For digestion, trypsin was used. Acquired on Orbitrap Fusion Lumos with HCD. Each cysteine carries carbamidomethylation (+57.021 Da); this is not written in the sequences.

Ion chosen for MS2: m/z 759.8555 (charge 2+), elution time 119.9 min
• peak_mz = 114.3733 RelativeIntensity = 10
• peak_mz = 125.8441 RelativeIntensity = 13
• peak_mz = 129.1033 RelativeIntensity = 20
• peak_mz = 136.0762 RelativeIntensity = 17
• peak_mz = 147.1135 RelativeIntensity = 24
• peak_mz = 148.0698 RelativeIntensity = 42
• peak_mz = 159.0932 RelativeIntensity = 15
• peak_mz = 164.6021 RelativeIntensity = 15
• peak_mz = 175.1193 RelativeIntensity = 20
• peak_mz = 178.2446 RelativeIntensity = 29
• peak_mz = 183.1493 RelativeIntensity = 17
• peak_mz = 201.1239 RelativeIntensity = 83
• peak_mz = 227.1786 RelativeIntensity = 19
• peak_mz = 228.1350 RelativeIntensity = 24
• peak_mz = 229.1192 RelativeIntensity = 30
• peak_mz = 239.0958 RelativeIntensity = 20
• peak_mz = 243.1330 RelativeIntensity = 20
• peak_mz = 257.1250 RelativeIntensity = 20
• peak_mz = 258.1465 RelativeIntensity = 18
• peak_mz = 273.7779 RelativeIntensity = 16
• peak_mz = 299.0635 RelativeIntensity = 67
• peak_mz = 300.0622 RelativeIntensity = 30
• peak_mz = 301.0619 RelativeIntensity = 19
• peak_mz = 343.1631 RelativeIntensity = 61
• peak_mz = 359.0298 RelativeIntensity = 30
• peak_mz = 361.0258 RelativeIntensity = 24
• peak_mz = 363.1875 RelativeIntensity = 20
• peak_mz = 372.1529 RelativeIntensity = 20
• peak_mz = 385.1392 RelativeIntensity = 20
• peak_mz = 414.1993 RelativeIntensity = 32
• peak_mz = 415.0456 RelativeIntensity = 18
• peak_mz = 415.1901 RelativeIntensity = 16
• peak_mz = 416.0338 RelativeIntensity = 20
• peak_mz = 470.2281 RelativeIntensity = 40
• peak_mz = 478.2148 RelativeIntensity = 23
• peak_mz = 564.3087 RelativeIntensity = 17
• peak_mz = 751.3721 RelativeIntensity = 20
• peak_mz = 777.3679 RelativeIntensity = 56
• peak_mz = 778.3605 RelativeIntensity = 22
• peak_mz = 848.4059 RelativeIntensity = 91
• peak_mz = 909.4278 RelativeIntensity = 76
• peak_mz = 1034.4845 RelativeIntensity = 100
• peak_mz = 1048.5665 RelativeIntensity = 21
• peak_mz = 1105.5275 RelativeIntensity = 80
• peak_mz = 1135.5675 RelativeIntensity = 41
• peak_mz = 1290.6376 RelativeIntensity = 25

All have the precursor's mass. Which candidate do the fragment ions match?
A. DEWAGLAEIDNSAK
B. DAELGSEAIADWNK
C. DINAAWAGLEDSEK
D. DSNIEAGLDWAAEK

C, that is, DINAAWAGLEDSEK. Matched fragment ions of the b and y series: 1 for A, 1 for B, 10 for C and 1 for D.

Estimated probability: 0.99
Fragment annotation:
147.1135  y1
363.1875  y3
478.2148  y4
777.3679  y7
848.4059  y8
1034.4845  y9
1105.5275  y10
229.1192  b2
343.1631  b3
414.1993  b4
129.1033  y1-H2O
258.1465  y2-H2O
201.1239  a2
228.1350  int(IN)
243.1330  int(LE)
257.1250  int(NAA)
159.0932  imm(W)